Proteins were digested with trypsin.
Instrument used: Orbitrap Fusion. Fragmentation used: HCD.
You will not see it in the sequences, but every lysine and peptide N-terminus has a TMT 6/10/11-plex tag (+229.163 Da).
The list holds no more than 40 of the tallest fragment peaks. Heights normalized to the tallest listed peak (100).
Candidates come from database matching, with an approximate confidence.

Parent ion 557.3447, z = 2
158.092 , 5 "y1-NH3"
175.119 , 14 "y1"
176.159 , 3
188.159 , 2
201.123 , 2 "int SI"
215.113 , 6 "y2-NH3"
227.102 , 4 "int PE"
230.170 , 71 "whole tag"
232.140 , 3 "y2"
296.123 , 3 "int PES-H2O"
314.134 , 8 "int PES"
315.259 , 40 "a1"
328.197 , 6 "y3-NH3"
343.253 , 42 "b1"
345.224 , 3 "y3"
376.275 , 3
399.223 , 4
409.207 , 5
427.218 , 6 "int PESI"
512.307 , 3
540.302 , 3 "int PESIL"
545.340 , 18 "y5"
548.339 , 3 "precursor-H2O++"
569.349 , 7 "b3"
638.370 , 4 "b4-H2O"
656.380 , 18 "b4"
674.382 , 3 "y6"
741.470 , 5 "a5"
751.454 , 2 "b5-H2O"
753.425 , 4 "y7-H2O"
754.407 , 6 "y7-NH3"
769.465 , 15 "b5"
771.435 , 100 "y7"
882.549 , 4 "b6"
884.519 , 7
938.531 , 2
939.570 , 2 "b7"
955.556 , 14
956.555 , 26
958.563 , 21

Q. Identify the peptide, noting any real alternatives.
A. IPESILGR
Match probability: 99%